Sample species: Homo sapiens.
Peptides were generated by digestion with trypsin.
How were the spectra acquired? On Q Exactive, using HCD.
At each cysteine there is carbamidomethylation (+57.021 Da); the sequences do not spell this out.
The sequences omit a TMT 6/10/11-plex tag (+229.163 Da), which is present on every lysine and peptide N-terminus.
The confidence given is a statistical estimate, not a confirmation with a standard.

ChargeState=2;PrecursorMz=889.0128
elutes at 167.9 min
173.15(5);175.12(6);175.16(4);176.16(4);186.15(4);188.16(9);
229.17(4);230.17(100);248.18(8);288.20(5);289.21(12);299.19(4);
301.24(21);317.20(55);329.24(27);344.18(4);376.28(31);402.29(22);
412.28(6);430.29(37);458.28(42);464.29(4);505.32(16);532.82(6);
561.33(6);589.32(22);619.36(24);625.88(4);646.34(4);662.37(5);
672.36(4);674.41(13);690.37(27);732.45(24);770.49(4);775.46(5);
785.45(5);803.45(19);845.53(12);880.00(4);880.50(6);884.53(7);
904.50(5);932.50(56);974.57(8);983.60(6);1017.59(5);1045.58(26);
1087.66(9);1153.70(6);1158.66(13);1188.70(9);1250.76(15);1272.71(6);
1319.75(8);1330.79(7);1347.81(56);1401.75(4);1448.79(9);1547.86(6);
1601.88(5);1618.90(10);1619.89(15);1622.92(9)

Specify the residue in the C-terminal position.
That is lysine (K).

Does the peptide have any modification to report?
Nope.

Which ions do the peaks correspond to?
| m/z | ion |
|---|---|
| 376.28 | y1 +K |
| 505.32 | y2 +E |
| 619.36 | y3 +N |
| 732.45 | y4 +L |
| 845.53 | y5 +I |
| 974.57 | y6 +E |
| 1087.66 | y7 +L |
| 1188.70 | y8 +T |
| 1319.75 | y9 +M |
| 1448.79 | y10 +E |
| 329.24 | b1 +V |
| 458.28 | b2 +E |
| 589.32 | b3 +M |
| 690.37 | b4 +T |
| 803.45 | b5 +L |
| 932.50 | b6 +E |
| 1045.58 | b7 +I |
| 1158.66 | b8 +L |
| 1272.71 | b9 +N |
| 1401.75 | b10 +E |
| 672.36 | b4-H2O |
| 785.45 | b5-H2O |
| 301.24 | a1 |
| 430.29 | a2 |
| 561.33 | a3 |
| 662.37 | a4 |
| 775.46 | a5 |
| 904.50 | a6 |
| 1017.59 | a7 |
| 880.00 | parent-H2O++ |
| 880.50 | parent-NH3++ |
| 344.18 | int(TLE) |
| 230.17 | cleaved tag |

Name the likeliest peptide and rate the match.
VEMTLEILNEK (99%)
Apparently also in the isolation window: SIPPGLVNGLALQLR (2+), giving y1 175.12, y2 288.20, y7 770.49, y8 884.53, y9 983.60, y11 1153.70, y12 1250.76, y13 1347.81